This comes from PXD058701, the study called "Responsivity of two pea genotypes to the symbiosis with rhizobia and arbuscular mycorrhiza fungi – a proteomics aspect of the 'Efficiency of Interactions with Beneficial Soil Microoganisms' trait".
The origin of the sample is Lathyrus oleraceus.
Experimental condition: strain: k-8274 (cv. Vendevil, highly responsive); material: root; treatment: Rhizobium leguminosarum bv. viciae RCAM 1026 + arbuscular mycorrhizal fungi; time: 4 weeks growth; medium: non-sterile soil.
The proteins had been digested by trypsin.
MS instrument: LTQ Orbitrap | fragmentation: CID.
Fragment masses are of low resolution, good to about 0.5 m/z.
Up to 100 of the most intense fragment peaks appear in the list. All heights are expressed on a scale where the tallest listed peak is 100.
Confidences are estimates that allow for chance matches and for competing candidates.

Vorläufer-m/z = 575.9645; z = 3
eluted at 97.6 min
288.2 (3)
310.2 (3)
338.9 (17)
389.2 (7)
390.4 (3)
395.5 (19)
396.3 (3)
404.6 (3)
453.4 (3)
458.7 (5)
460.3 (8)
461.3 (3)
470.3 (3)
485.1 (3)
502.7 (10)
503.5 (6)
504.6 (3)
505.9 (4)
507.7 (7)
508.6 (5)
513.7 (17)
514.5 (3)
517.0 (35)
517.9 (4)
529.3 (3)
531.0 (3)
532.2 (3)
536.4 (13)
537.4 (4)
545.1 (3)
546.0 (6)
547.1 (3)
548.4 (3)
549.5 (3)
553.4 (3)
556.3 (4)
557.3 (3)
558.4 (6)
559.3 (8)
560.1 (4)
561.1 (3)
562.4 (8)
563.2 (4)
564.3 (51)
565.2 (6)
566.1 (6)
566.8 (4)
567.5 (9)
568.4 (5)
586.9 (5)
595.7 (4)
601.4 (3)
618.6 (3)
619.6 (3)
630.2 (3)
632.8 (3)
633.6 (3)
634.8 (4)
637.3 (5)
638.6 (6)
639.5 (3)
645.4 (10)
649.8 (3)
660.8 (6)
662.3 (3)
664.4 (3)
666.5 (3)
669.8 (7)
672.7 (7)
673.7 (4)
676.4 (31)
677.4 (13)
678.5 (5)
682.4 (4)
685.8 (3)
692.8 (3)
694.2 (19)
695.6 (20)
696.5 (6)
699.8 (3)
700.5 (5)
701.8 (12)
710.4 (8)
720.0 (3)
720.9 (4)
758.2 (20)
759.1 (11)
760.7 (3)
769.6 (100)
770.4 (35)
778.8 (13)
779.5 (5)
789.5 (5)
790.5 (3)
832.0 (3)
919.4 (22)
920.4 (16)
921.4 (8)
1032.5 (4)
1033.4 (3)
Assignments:
| m/z | ion |
|---|---|
| 517.0 | b9^2 |
| 676.4 | y6-H2O |
| 919.4 | b8 |
| 694.2 | y6 |
| 920.4 | b8 13C |
| 677.4 | y6-H2O 13C |
| 778.8 | y13^2 |
| 536.4 | y4 or b10-H2O^2 |
| 460.3 | b8^2 |
| 389.2 | y3 |
| 637.3 | y5 |
| 1032.5 | b9 |
| 1033.4 | b9 13C |
| 288.2 | y2 |
Best candidate: AVFNKEDDIGTFTIR (prob. 99%)
Elemental formula: C77H120N20O25
Precursor error: -1.0 ppm
Matched intensity: 23%
Bonds covered: 6 of 14
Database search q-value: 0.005
Source protein: Phenylcoumaran benzylic ether reductase Betv6 (KIW84_050533, A0A9D5ACK1)
Protein positions: 188-202
Stretches of unproven order: A1-V2, F3-D8, T11-F12, I14-R15